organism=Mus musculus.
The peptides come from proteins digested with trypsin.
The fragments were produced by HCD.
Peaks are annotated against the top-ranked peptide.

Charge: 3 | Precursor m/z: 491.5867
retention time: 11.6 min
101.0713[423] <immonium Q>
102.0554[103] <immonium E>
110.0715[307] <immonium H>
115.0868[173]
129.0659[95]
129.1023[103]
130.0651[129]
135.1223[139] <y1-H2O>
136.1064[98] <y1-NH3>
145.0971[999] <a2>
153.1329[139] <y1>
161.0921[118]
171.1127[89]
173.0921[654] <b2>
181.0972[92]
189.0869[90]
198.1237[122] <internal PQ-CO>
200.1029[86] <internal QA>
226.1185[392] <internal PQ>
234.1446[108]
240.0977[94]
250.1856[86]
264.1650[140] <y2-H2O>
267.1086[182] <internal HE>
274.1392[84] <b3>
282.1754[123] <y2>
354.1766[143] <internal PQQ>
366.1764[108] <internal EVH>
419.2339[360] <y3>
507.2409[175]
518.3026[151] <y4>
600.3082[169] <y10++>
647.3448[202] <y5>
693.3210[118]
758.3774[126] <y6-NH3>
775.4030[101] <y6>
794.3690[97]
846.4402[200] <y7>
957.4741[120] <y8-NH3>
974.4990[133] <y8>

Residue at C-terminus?
Lysine [K].

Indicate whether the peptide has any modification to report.
Yes, it bears a heavy SILAC label on K13.

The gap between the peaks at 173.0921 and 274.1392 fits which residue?
Between the peaks lies a gap of 101.0471, matching threonine (T), for which the residue mass is 101.0477.

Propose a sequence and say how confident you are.
TATPQQAQEVHEK(+6) - 99%